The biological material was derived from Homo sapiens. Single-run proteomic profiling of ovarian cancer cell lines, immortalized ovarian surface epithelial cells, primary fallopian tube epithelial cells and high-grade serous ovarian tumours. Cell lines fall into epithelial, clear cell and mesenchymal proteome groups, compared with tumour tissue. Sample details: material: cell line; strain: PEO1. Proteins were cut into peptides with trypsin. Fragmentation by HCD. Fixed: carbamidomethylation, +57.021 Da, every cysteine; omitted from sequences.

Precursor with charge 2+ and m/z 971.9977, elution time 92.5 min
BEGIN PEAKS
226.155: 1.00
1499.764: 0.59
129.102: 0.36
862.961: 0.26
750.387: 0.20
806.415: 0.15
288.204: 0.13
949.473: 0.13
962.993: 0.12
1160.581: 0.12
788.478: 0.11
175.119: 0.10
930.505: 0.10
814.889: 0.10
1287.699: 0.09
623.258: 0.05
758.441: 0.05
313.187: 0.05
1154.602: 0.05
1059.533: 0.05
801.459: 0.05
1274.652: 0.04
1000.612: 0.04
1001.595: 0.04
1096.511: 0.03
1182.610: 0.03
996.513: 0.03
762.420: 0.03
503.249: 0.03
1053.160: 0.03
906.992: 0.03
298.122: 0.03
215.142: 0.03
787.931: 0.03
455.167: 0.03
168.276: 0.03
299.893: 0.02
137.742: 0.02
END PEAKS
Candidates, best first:
* MSPKPELTEEQKQEIR | very high
Chemical formula: C82H139N23O29S
Bonds covered: 8 of 15
Source protein: Centrin-2 (CETN2, P41208)
Species: Homo sapiens
Order not shown by the fragments: M1-S2, P3-K4, P5-L7, Q11-E14
Fragment matches:
| m/z | ion |
|---|---|
| 175.119 | y1 |
| 288.204 | y2 |
| 801.459 | y6 |
| 930.505 | y7 |
| 1059.533 | y8 |
| 1160.581 | y9 |
| 1499.764 | y12 |
| 750.387 | y12²⁺ |
| 862.961 | y14²⁺ |
| 298.122 | b3-H2O |
| 962.993 | parent-H2O²⁺ |
| 313.187 | int SPK |